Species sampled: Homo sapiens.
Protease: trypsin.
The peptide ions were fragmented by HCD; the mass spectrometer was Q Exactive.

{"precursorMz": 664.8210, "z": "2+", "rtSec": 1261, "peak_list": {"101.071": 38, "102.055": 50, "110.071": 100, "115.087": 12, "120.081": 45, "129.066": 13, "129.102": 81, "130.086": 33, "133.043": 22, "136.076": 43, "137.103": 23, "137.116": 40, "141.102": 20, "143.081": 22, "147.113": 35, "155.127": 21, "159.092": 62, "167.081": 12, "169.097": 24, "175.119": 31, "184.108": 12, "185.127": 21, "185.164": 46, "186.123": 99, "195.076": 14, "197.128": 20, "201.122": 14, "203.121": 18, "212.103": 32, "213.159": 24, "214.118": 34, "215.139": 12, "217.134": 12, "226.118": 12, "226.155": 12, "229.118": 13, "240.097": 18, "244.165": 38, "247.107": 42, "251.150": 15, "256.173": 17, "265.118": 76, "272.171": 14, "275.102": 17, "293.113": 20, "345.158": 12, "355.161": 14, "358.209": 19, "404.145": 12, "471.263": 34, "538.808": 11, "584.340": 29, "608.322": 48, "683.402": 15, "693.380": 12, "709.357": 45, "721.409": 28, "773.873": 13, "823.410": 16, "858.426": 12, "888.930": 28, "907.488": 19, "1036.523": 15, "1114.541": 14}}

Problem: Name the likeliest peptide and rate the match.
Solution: EYEWIHSQTK(+8.01)
ID confidence: very high

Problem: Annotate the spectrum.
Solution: imm(Q) (101.071), a1 (102.055), imm(H) (110.071), imm(Y) (136.076), y1-H2O (137.116), y1 (155.127), imm(W) (159.092), y2 (256.173), a2 (265.118), b2-H2O (275.102), b2 (293.113), b3-H2O (404.145), y4 (471.263), y5 (608.322), y6 (721.409), y7 (907.488), y8 (1036.523)